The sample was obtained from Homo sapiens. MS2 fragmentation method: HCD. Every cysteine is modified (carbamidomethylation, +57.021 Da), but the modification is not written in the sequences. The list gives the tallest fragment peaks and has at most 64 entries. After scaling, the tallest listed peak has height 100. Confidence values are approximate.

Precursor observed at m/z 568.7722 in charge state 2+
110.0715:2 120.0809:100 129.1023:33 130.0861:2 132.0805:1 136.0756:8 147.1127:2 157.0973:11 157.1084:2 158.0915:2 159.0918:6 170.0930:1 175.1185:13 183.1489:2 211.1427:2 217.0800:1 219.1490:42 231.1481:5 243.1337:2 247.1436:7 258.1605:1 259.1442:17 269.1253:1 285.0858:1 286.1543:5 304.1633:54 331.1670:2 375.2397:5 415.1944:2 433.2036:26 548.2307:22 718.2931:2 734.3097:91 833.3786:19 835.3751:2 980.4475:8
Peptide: GVFVWDEER, confident
Chemical formula: C52H73N13O16
Theoretical neutral mass: 1135.5298 Da
Source protein: StAR-related lipid transfer protein 7, mitochondrial (STARD7, Q9NQZ5)
Position in protein: 81-89
Organism: Homo sapiens
Residues the ladder does not order: G1-V2
Fragment ions: {"imm(F)": 120.0809, "a_2": 129.1023, "b_2": 157.0973, "y_1-18": 157.1084, "y_1-17": 158.0915, "imm(W)": 159.0918, "y_1": 175.1185, "internal-VF-28": 219.1490, "internal-VF": 247.1436, "b_3-18": 286.1543, "b_3": 304.1633, "y_3-18": 415.1944, "y_3": 433.2036, "y_4": 548.2307, "y_5": 734.3097, "b_7": 833.3786, "y_7": 980.4475}